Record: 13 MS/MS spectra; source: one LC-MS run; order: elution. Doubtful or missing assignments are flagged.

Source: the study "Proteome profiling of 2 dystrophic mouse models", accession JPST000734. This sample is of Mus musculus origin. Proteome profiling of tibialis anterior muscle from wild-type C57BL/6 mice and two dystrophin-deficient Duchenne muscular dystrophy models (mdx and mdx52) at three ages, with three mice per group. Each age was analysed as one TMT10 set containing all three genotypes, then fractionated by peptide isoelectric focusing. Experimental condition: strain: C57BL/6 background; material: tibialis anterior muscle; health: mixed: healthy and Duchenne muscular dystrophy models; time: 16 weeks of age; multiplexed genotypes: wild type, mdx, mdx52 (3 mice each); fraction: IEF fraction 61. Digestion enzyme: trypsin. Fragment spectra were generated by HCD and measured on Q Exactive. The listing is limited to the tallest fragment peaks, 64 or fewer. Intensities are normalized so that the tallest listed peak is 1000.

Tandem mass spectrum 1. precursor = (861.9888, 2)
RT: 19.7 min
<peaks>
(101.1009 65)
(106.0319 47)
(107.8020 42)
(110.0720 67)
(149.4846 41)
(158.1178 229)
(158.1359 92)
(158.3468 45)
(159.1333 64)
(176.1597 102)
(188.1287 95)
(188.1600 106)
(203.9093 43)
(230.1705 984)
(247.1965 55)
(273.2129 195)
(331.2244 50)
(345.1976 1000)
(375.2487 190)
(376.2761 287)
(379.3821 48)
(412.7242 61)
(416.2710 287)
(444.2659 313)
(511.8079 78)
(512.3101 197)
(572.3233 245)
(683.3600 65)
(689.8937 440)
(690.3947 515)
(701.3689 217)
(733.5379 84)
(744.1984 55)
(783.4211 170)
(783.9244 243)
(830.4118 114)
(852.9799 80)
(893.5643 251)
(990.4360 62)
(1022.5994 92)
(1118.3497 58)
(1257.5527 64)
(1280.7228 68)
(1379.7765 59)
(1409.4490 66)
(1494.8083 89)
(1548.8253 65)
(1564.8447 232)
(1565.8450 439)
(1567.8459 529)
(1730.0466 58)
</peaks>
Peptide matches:
1. [TMT6plex]-DVQEEC[Carbamidomethyl]K[TMT6plex]K[TMT6plex] | 99%
Peak labels: 230.1705 -> cleaved tag, 345.1976 -> b1, 376.2761 -> y1, 416.2710 -> a2, 444.2659 -> b2, 511.8079 -> y4++, 572.3233 -> b3, 683.3600 -> b4-H2O, 689.8937 -> y7++, 690.3947 -> y7++ isotope, 701.3689 -> b4, 733.5379 -> y2, 830.4118 -> b5, 852.9799 -> precursor-H2O++, 893.5643 -> y3, 990.4360 -> b6, 1022.5994 -> y4

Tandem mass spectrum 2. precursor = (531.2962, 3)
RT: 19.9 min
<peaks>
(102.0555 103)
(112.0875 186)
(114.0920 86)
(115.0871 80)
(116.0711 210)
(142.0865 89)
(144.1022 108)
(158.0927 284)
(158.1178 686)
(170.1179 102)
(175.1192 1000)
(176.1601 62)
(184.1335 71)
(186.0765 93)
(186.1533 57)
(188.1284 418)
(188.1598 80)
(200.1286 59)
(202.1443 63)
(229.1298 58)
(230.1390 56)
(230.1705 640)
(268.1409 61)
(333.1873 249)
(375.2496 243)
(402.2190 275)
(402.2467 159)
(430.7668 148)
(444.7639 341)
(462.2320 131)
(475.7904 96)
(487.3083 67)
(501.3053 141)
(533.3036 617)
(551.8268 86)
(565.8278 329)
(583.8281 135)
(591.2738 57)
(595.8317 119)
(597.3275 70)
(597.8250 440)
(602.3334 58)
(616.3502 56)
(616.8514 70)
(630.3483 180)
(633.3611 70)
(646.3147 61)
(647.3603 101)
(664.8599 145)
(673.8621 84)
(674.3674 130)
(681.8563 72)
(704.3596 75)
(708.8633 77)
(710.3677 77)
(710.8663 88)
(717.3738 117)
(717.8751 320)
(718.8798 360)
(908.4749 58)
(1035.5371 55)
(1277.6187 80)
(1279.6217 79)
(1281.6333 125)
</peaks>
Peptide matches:
1. [TMT6plex]-GDK[TMT6plex]EIEESAR | 99%
Peak labels: 102.0555 -> immonium E, 112.0875 -> immonium R-NH3, 158.0927 -> y1-NH3, 175.1192 -> y1, 229.1298 -> y2-NH3, 230.1705 -> cleaved tag, 333.1873 -> y3, 402.2190 -> b2, 444.7639 -> b4++, 462.2320 -> y4, 501.3053 -> b5++, 565.8278 -> b6++, 591.2738 -> y5, 595.8317 -> y8++, 602.3334 -> internal DK[TMT6plex]E, 630.3483 -> b7++, 664.8599 -> b8-H2O++, 673.8621 -> b8++, 674.3674 -> b8++ isotope, 704.3596 -> y6

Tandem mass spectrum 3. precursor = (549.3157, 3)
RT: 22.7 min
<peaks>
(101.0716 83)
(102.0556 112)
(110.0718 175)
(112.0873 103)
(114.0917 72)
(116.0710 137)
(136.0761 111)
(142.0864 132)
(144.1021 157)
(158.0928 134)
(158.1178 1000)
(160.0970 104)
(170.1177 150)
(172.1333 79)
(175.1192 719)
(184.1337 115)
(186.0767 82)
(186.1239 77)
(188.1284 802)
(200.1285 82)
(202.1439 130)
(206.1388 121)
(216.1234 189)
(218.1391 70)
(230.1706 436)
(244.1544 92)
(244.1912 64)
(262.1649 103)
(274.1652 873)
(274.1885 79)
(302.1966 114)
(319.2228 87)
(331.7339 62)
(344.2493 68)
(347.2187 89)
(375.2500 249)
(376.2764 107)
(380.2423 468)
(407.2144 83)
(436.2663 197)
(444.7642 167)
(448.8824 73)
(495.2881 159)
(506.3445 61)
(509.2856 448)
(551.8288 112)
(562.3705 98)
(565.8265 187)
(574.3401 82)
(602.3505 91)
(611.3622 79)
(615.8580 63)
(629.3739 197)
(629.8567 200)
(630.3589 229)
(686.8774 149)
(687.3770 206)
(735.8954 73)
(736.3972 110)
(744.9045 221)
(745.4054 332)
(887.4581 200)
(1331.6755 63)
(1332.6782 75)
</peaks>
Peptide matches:
1. [TMT6plex]-GK[TMT6plex]DEELQNVR | 99%
Peak labels: 101.0716 -> immonium Q, 102.0556 -> immonium E, 112.0873 -> immonium R-NH3, 158.0928 -> y1-NH3, 175.1192 -> y1, 230.1706 -> cleaved tag, 274.1885 -> y2, 380.2423 -> b3++, 444.7642 -> b4++, 509.2856 -> b5++, 565.8265 -> b6++, 629.3739 -> y5, 629.8567 -> b7++, 630.3589 -> b7++ isotope, 686.8774 -> b8++, 687.3770 -> b8++ isotope, 887.4581 -> y7

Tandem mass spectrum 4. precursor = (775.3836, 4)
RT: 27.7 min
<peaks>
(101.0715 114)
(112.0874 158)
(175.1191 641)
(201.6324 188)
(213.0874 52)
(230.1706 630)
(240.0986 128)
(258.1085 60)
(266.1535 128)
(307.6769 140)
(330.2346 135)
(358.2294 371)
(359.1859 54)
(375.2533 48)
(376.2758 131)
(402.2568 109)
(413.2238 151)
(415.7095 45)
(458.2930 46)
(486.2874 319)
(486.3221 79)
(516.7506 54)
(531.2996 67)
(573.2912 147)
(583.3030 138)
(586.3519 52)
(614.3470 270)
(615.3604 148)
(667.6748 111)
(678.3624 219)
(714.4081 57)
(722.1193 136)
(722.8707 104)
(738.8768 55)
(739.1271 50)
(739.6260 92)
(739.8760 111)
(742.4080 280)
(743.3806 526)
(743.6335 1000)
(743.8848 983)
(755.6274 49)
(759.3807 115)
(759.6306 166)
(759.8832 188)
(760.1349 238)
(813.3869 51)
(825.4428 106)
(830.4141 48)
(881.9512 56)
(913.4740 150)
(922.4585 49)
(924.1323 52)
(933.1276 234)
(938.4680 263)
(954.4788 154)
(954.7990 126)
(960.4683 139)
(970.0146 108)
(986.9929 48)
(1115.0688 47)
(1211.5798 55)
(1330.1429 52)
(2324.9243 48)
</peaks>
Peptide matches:
1. [TMT6plex]-QQQQM[Oxidation]EQEK[TMT6plex]QELM[Oxidation]ASMEEARR | 35%
2. [TMT6plex]-QQQQM[Oxidation]EQEK[TMT6plex]QELMASM[Oxidation]EEARR | 30%
3. [TMT6plex]-QQQQMEQEK[TMT6plex]QELM[Oxidation]ASM[Oxidation]EEARR | 20%
Localization is not certain.
Peak labels for the leading candidate: 101.0715 -> immonium Q, 112.0874 -> immonium R-NH3, 175.1191 -> y1, 201.6324 -> y3++, 230.1706 -> cleaved tag, 266.1535 -> y4++, 330.2346 -> a1, 358.2294 -> b1, 402.2568 -> y3, 458.2930 -> a2, 486.2874 -> b2, 531.2996 -> y4, 586.3519 -> a3, 614.3470 -> b3, 714.4081 -> a4, 742.4080 -> b4, 759.3807 -> precursor-CH4SO++++, 759.6306 -> precursor-CH4SO++++ isotope, 759.8832 -> precursor-CH4SO++++ 2nd isotope, 760.1349 -> precursor-CH4SO++++ 3rd isotope, 825.4428 -> b5-CH4SO, 954.4788 -> b6-CH4SO, 1211.5798 -> b16-NH3++

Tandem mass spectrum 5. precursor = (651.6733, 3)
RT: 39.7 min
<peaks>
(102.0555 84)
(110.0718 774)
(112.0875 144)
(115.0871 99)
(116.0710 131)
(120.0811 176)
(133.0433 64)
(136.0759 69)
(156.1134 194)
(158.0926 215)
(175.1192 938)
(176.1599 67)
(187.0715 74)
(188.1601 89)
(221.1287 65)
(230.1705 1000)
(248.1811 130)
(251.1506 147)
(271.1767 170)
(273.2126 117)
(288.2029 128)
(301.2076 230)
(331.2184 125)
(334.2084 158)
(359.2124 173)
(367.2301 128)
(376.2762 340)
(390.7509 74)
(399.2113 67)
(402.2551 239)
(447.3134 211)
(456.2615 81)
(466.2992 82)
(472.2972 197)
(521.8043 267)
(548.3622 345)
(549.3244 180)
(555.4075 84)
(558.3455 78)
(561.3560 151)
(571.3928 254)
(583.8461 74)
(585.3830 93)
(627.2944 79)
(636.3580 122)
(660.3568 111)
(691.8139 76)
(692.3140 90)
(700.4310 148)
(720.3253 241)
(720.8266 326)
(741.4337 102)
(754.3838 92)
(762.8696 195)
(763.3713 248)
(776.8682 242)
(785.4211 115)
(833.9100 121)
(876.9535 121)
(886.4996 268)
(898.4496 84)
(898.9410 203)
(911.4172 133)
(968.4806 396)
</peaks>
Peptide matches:
1. [TMT6plex]-ATFSC[Carbamidomethyl]DRGEEGLILR | 99%
Peak labels: 102.0555 -> immonium E, 112.0875 -> immonium R-NH3, 120.0811 -> immonium F, 133.0433 -> immonium C(cam), 158.0926 -> y1-NH3, 175.1192 -> y1, 230.1705 -> cleaved tag, 271.1767 -> y2-NH3, 273.2126 -> a1, 288.2029 -> y2, 301.2076 -> b1, 402.2551 -> b2, 521.8043 -> y9++, 549.3244 -> b3, 571.3928 -> y5, 627.2944 -> b9++, 636.3580 -> b4, 691.8139 -> b10++, 692.3140 -> b10++ isotope, 700.4310 -> y6, 720.3253 -> b11++, 720.8266 -> b11++ isotope, 776.8682 -> b12++, 886.4996 -> y8, 911.4172 -> b6

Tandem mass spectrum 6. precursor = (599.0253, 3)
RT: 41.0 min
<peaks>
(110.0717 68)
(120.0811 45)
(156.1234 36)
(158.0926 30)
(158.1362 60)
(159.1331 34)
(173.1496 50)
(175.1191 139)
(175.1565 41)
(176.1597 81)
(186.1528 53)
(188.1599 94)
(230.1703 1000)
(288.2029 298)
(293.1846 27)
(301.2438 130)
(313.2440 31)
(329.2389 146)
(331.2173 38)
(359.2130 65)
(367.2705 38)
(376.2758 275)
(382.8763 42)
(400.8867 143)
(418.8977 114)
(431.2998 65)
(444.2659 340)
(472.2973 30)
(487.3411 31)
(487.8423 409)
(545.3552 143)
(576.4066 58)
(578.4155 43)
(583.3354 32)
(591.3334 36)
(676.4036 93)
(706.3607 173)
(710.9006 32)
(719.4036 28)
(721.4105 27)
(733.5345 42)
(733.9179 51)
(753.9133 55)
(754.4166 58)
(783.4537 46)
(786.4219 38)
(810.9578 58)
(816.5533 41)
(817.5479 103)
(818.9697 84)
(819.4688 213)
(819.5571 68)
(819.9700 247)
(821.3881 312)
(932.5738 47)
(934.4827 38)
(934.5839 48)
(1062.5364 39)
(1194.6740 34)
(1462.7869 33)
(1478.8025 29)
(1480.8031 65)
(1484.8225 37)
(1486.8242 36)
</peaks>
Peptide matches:
1. [TMT6plex]-VDFDDIQK[TMT6plex]K[TMT6plex] | 99%
Peak labels: 120.0811 -> immonium F, 230.1703 -> cleaved tag, 301.2438 -> a1, 329.2389 -> b1, 367.2705 -> y2++, 376.2758 -> y1, 431.2998 -> y3++, 444.2659 -> b2, 487.8423 -> y4++, 545.3552 -> y5++, 591.3334 -> b3, 676.4036 -> y7++, 706.3607 -> b4, 733.5345 -> y2, 733.9179 -> y8++, 821.3881 -> b5, 1062.5364 -> b7

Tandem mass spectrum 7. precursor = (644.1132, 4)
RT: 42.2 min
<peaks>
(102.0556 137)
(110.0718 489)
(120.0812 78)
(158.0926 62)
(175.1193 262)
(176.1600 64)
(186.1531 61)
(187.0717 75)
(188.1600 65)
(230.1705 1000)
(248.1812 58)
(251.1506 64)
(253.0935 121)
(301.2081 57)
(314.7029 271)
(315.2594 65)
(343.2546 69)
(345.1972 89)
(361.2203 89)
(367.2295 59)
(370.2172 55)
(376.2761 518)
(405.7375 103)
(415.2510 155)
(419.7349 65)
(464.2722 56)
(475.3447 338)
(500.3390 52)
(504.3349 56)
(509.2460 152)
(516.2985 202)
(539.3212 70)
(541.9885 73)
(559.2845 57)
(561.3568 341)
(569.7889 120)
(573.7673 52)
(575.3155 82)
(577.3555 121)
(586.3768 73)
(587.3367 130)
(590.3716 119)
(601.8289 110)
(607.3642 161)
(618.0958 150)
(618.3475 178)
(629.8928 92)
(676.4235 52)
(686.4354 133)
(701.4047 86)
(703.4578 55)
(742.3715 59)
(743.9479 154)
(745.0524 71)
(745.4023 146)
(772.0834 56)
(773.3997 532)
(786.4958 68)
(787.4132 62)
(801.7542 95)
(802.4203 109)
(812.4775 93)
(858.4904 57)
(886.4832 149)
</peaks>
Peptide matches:
1. [TMT6plex]-GTQAGEIHDLK[TMT6plex]DM[Oxidation]LDVK[TMT6plex] | 98%
Peak labels: 102.0556 -> immonium E, 110.0718 -> immonium H, 230.1705 -> cleaved tag, 376.2761 -> y1, 475.3447 -> y2, 516.2985 -> b3, 569.7889 -> b9++, 575.3155 -> b12+++, 586.3768 -> internal DLK[TMT6plex], 587.3367 -> b4, 590.3716 -> y3, 686.4354 -> y4-NH3, 701.4047 -> internal DLK[TMT6plex]D, 703.4578 -> y4, 745.4023 -> a6, 773.3997 -> b6, 786.4958 -> y5-CH4SO, 858.4904 -> a7, 886.4832 -> b7

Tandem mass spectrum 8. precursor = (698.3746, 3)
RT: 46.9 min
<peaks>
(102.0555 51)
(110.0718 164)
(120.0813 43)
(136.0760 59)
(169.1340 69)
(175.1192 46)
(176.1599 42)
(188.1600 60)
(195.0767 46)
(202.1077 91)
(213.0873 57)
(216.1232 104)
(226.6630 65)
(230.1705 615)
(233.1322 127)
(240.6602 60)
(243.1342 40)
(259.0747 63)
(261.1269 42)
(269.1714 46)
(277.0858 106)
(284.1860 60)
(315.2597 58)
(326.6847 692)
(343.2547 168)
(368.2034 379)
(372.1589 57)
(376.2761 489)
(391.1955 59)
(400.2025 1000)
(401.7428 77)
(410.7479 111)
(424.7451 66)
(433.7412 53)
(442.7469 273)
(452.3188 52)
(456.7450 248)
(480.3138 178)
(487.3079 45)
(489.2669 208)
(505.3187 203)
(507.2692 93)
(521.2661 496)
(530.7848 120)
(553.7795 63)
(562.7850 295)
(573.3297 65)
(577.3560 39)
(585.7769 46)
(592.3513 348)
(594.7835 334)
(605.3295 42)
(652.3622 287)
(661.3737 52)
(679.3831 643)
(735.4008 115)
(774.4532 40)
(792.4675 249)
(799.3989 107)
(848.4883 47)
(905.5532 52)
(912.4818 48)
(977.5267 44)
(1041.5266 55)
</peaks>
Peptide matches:
1. [TMT6plex]-LHGDM[Oxidation]LEM[Oxidation]ILSSEK[TMT6plex] | 99%
Peak labels: 102.0555 -> immonium E, 110.0718 -> immonium H, 230.1705 -> cleaved tag, 233.1322 -> internal M[Oxidation]L-CO, 240.6602 -> b2++, 243.1342 -> internal LE, 259.0747 -> internal EM[Oxidation]-H2O, 261.1269 -> internal M[Oxidation]L, 269.1714 -> b3++, 277.0858 -> internal EM[Oxidation], 315.2597 -> a1, 326.6847 -> b4++, 343.2547 -> b1, 376.2761 -> y1, 391.1955 -> b5-H2O++, 400.2025 -> b5++, 452.3188 -> a2, 456.7450 -> b6++, 480.3138 -> b2, 487.3079 -> y2-H2O, 505.3187 -> y2, 521.2661 -> b7++, 585.7769 -> b8-H2O++, 592.3513 -> y3, 594.7835 -> b8++, 652.3622 -> b4, 661.3737 -> y4-H2O, 679.3831 -> y4, 735.4008 -> b5-CH4SO, 774.4532 -> y5-H2O, 792.4675 -> y5, 799.3989 -> b5, 848.4883 -> b6-CH4SO, 905.5532 -> y6, 912.4818 -> b6, 977.5267 -> b7-CH4SO, 1041.5266 -> b7

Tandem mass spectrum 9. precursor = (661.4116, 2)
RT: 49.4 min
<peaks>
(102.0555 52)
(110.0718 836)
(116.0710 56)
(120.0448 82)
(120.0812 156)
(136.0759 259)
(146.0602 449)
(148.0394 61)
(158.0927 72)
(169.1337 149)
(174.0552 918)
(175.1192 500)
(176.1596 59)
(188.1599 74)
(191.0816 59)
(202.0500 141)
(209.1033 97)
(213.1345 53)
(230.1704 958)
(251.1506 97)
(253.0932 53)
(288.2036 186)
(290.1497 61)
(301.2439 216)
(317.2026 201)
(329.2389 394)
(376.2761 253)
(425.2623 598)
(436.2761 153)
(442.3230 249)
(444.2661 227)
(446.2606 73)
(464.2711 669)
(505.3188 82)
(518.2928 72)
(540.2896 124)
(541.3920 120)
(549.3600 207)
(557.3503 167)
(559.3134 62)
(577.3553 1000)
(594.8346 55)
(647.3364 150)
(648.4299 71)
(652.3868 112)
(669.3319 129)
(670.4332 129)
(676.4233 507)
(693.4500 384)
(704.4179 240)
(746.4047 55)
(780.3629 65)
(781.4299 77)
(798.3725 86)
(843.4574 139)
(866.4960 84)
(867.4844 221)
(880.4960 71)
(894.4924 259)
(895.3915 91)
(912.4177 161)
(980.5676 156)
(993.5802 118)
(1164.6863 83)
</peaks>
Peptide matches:
1. [TMT6plex]-VLVEFEK[TMT6plex] | 90%
Peak labels: 102.0555 -> immonium E, 120.0812 -> immonium F, 230.1704 -> cleaved tag, 301.2439 -> a1, 329.2389 -> b1, 376.2761 -> y1, 442.3230 -> b2, 505.3188 -> y2, 541.3920 -> b3, 652.3868 -> y3, 670.4332 -> b4, 781.4299 -> y4, 880.4960 -> y5, 993.5802 -> y6

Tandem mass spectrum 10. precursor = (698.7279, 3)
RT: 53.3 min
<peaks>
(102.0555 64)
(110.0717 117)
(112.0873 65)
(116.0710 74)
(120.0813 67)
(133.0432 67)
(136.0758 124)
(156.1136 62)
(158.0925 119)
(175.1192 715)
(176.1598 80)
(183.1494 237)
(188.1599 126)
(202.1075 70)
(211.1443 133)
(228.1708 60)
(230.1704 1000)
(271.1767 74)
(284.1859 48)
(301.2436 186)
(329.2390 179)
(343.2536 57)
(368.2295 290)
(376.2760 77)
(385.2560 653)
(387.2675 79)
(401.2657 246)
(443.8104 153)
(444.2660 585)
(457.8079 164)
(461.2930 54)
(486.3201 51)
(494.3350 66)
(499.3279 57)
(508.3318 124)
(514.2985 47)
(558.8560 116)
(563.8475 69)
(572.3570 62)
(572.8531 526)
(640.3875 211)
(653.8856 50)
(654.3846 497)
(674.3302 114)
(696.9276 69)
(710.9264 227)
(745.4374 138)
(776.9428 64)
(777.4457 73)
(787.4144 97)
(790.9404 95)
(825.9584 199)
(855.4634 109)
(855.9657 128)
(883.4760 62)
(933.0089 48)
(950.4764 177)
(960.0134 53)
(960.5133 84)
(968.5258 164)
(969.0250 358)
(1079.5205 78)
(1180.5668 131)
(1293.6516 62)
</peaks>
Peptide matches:
1. [TMT6plex]-VDK[TMT6plex]ITEYLC[Carbamidomethyl]EPLR | 99%
Peak labels: 102.0555 -> immonium E, 112.0873 -> immonium R-NH3, 133.0432 -> immonium C(cam), 136.0758 -> immonium Y, 158.0925 -> y1-NH3, 175.1192 -> y1, 183.1494 -> internal PL-CO, 211.1443 -> internal PL, 230.1704 -> cleaved tag, 271.1767 -> y2-NH3, 301.2436 -> a1, 329.2390 -> b1, 368.2295 -> y3-NH3, 385.2560 -> y3, 401.2657 -> b3++, 444.2660 -> b2, 457.8079 -> b4++, 499.3279 -> b5-H2O++, 508.3318 -> b5++, 514.2985 -> y4, 563.8475 -> b6-H2O++, 572.8531 -> b6++, 654.3846 -> b7++, 674.3302 -> y5, 710.9264 -> b8++, 787.4144 -> y6, 790.9404 -> b9++, 825.9584 -> y11++, 855.4634 -> b10++, 855.9657 -> b10++ isotope, 883.4760 -> y12++, 950.4764 -> y7, 1079.5205 -> y8, 1180.5668 -> y9, 1293.6516 -> y10

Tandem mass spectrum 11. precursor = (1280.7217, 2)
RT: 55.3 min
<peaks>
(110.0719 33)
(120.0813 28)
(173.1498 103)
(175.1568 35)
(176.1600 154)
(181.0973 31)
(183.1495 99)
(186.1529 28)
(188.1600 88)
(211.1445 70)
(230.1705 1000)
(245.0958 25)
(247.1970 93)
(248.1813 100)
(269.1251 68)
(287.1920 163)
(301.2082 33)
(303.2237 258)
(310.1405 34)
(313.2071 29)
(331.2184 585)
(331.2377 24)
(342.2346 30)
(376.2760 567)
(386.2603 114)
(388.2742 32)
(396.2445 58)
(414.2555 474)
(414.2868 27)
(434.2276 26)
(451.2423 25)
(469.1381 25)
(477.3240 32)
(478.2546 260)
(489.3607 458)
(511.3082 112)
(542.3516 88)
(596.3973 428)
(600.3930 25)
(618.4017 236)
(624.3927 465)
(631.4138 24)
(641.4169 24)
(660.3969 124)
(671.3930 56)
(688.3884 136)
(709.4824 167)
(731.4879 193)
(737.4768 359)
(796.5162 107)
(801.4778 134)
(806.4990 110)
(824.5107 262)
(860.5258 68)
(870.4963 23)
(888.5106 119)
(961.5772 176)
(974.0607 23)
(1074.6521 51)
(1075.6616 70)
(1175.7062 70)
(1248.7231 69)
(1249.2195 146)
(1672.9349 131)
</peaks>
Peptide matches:
1. [TMT6plex]-TM[Oxidation]PILSPGNTQTLTELELK[TMT6plex] | 99%
Peak labels: 230.1705 -> cleaved tag, 269.1251 -> internal PGN, 303.2237 -> a1, 331.2184 -> b1, 376.2760 -> y1, 414.2555 -> b2-CH4SO, 478.2546 -> b2, 489.3607 -> y2, 511.3082 -> b3-CH4SO, 600.3930 -> y3-H2O, 618.4017 -> y3, 624.3927 -> b4-CH4SO, 660.3969 -> a4, 688.3884 -> b4, 731.4879 -> y4, 737.4768 -> b5-CH4SO, 801.4778 -> b5, 824.5107 -> b6-CH4SO, 860.5258 -> y5, 870.4963 -> b6-H2O, 888.5106 -> b6, 961.5772 -> y6, 1074.6521 -> y7, 1175.7062 -> y8, 1248.7231 -> precursor-CH4SO++, 1249.2195 -> precursor-CH4SO++ isotope, 1672.9349 -> y13

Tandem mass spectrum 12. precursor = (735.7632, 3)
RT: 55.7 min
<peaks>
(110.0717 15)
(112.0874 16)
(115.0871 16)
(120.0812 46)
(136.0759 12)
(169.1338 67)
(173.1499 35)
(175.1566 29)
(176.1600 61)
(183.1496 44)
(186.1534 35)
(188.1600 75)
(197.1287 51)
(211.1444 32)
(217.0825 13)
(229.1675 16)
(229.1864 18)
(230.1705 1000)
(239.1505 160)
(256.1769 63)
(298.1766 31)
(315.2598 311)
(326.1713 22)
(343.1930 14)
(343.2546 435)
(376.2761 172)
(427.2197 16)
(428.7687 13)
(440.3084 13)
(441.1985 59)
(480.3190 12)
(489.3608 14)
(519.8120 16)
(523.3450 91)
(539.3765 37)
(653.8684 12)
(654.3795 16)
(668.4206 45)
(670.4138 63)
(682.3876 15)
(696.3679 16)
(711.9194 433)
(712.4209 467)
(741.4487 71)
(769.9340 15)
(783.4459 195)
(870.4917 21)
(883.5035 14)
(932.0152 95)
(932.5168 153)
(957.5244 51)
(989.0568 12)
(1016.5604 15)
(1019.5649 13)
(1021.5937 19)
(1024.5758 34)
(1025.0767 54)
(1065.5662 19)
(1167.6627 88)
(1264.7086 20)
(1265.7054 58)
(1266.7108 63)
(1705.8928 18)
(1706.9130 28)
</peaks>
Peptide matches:
1. [TMT6plex]-LPVEDVRPLSEAFFK[TMT6plex] | 99%
Peak labels: 112.0874 -> immonium R-NH3, 120.0812 -> immonium F, 169.1338 -> internal PV-CO, 183.1496 -> internal PL-CO, 197.1287 -> internal PV, 211.1444 -> internal PL, 217.0825 -> internal SE, 230.1705 -> cleaved tag, 256.1769 -> internal VR, 298.1766 -> internal PLS, 315.2598 -> a1, 326.1713 -> internal PVE, 343.2546 -> b1, 376.2761 -> y1, 427.2197 -> internal PLSE, 440.3084 -> b2, 441.1985 -> internal PVED, 519.8120 -> b7++, 523.3450 -> y2, 539.3765 -> b3, 653.8684 -> y9-NH3++, 668.4206 -> b4, 670.4138 -> y3, 696.3679 -> internal PVEDVR, 711.9194 -> y10++, 712.4209 -> y10++ isotope, 741.4487 -> y4, 783.4459 -> b5, 870.4917 -> y5, 932.0152 -> y14++, 932.5168 -> y14++ isotope, 957.5244 -> y6, 1021.5937 -> b7-NH3, 1167.6627 -> y8

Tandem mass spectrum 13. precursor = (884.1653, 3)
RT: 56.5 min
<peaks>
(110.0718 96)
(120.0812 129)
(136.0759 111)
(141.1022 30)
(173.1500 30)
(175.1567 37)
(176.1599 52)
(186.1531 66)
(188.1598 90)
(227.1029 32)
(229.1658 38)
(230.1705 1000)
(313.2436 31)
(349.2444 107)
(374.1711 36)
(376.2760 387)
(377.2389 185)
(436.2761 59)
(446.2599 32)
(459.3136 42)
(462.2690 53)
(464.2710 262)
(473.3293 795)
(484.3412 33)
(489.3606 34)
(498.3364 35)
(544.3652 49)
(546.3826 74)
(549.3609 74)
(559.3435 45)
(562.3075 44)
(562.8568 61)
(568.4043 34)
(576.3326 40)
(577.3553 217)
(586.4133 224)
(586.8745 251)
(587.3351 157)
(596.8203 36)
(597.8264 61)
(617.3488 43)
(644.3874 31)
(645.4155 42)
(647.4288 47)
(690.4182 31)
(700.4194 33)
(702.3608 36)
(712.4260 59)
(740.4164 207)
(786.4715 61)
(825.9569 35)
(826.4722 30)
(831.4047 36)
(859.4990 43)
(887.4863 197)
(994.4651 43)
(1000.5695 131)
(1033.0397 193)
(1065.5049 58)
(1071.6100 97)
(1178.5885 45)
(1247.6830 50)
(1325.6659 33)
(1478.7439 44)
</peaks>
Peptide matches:
1. [TMT6plex]-FSLYFLAYEDK[TMT6plex]NDIPK[TMT6plex] | 99%
Peak labels: 120.0812 -> immonium F, 136.0759 -> immonium Y, 230.1705 -> cleaved tag, 349.2444 -> a1, 376.2760 -> y1, 377.2389 -> b1, 436.2761 -> a2, 446.2599 -> b2-H2O, 464.2710 -> b2, 473.3293 -> y2, 549.3609 -> a3, 559.3435 -> b3-H2O, 568.4043 -> y3-H2O, 577.3553 -> b3, 586.4133 -> y3, 586.8745 -> y6++, 587.3351 -> internal DK[TMT6plex]N, 644.3874 -> y7++, 700.4194 -> internal K[TMT6plex]NDI, 702.3608 -> internal DK[TMT6plex]ND, 712.4260 -> a4, 740.4164 -> b4, 825.9569 -> y10++, 887.4863 -> b5, 1000.5695 -> b6, 1033.0397 -> b13++, 1071.6100 -> b7, 1478.7439 -> b10